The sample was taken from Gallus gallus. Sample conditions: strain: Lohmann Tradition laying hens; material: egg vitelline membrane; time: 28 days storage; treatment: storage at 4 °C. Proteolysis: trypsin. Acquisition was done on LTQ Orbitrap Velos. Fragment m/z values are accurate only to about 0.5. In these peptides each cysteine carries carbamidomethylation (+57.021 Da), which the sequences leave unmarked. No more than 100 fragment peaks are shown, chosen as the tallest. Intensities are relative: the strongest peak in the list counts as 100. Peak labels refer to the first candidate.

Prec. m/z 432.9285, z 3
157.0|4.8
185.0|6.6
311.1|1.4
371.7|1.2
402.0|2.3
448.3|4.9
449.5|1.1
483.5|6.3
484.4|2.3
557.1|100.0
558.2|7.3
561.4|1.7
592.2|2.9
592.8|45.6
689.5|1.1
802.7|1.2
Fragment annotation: {"448.3": "y4", "561.4": "y5 +L", "689.5": "y6 +K", "402.0": "y7 2+ +I", "483.5": "y8 2+ +Y", "557.1": "y9 2+ +F", "592.8": "y10 2+ +A", "449.5": "y4 13C"}
Best candidate: LAFYIKLPFGK, probability 0.99
Mods: none; Calculated mass: 1295.7642 Da; Error: -0.4 ppm; Share of listed intensity explained: 85%; Cleavages seen: 7 of 10; Precursor neutral mass: 1295.764 Da